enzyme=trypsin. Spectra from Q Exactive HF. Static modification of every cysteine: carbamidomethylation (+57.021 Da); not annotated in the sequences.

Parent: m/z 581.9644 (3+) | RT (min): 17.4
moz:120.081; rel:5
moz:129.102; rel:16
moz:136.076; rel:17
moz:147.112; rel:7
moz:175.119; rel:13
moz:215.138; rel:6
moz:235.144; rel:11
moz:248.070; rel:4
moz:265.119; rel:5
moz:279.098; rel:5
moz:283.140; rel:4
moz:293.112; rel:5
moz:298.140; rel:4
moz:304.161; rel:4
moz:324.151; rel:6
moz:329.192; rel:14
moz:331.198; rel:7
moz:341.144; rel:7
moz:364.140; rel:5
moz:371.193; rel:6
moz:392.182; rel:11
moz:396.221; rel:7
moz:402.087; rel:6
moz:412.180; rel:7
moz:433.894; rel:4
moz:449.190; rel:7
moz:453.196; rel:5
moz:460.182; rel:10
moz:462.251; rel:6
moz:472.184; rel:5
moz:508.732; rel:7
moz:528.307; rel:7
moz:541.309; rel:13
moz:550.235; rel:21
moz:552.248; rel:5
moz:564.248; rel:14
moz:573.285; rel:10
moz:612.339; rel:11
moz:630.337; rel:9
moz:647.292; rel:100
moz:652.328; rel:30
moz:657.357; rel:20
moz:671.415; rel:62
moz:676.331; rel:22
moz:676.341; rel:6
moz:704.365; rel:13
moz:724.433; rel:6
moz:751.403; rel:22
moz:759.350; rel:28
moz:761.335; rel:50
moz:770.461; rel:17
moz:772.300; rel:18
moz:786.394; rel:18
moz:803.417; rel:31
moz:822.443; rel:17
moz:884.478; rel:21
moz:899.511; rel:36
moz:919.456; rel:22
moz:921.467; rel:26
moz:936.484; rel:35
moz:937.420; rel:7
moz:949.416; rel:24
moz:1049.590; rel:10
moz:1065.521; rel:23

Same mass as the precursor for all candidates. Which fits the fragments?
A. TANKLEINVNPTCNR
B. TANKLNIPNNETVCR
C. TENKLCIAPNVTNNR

A fits best.

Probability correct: 99%
Annotation:
mz,ion
175.119,y1
324.151,y5(2+)
449.190,y3
528.307,b5
550.235,y4
647.292,y5
657.357,b6
761.335,y6
786.394,y13(2+)
884.478,b8